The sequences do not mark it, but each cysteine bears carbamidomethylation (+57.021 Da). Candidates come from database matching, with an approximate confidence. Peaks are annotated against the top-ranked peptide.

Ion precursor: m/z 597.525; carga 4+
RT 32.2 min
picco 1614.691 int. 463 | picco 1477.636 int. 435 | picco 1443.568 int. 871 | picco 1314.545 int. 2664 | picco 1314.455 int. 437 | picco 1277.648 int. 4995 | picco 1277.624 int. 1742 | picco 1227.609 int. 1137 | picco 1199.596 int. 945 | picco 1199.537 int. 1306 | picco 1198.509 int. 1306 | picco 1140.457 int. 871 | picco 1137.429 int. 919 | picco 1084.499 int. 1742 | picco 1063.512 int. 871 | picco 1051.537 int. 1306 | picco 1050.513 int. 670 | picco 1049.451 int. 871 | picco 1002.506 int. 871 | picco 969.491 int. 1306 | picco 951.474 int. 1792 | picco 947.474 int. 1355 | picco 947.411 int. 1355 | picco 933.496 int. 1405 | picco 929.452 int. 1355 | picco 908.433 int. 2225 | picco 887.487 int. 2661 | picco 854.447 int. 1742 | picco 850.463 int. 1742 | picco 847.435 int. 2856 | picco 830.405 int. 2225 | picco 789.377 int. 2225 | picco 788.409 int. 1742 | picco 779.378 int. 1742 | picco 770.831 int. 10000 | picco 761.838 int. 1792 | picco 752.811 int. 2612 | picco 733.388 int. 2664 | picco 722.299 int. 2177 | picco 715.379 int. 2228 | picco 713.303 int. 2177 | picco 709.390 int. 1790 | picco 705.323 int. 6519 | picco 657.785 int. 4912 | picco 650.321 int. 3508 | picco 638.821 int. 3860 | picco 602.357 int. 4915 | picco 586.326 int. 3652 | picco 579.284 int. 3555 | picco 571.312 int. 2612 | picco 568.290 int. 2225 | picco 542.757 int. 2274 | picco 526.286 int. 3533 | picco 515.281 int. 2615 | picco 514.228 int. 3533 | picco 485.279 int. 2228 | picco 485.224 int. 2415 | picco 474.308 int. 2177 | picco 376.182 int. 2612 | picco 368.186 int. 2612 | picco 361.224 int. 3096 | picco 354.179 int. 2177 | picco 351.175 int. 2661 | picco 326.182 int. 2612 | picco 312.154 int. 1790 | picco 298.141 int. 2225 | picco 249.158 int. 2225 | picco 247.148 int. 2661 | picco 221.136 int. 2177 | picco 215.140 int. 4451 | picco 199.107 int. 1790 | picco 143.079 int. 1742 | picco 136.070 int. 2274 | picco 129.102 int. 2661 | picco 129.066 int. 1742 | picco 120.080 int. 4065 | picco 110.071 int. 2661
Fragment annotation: 361.224 = y3 +SVR; 474.308 = y4 +L; 602.357 = y5 +Q; 247.148 = y6+++ +H; 854.447 = y7 +D; 969.491 = y8 +D; 1084.499 = y9 +D; 542.757 = y9++; 1199.537 = y10 +D; 1314.545 = y11 +D; 657.785 = y11++; 722.299 = y12++ +E; 770.831 = y13++ +P; 514.228 = y13+++; 129.066 = b2 +AG; 485.279 = b5 +KEV; 586.326 = b6 +T; 733.388 = b7 +F; 847.435 = b8 +N; 951.474 = y8-H2O; 713.303 = y12-H2O++; 761.838 = y13-H2O++; 120.080 = b3-H2O++; 368.186 = b4-H2O; 715.379 = b7-H2O; 830.405 = b8-NH3; 110.071 = imm. H
Best hit: AGKEVTFNPEDDDDDHQLSVR
Confidence in the match: high, 99%
Formula: C99H151N29O40 | Calculated monoisotopic mass: 2386.0673 Da

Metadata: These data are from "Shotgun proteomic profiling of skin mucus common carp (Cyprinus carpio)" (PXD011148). The origin of the sample is Cyprinus carpio. Sample conditions: material: skin mucus; treatment: Ichthyophthirius multifiliis exposure by cohabitation; time: 9 days post-exposure; group: exposed 9 days. Digestion protease: trypsin. Instrument = TripleTOF 5600.